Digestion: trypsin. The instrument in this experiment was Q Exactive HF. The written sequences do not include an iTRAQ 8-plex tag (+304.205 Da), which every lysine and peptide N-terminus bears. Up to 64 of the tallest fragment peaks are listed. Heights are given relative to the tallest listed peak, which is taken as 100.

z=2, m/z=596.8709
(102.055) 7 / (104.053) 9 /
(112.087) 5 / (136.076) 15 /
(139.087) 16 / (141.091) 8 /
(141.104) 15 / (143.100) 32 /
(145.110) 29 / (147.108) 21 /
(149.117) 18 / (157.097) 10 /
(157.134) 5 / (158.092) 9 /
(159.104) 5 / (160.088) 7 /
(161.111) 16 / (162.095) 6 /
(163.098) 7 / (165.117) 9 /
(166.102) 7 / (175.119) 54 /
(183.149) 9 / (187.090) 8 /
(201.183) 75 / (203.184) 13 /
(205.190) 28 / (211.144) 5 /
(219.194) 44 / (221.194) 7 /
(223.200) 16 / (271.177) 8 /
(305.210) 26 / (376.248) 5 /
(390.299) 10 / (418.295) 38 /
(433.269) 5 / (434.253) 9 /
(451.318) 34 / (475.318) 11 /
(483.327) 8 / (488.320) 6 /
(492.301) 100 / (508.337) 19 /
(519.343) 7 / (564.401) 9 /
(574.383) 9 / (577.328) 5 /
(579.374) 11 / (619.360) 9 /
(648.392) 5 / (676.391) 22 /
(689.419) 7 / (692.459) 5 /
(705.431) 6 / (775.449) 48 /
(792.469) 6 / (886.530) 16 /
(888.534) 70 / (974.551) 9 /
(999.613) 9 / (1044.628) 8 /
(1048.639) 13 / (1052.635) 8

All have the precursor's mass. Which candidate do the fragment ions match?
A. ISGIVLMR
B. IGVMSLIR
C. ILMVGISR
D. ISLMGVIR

B

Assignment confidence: high
Ion assignments: y1 +R at 175.12; y4 +SLI at 488.32; y5 +M at 619.36; y7 +GV at 775.45; b1 +I at 418.30; b2 +G at 475.32; b3 +V at 574.38; b4 +M at 705.43; b5 +S at 792.47; y1-17 at 158.09; y2-17 at 271.18; a1 at 390.30; imm(M) at 104.05; imm(R-17) at 112.09
Probable co-eluting peptide: QSGVPLLVLAGK (3+), giving y1 at 451.32; y2 at 508.34; b3 at 577.33; y3 at 579.37; b4 at 676.39; y4 at 692.46; b6 at 886.53; b7 at 999.61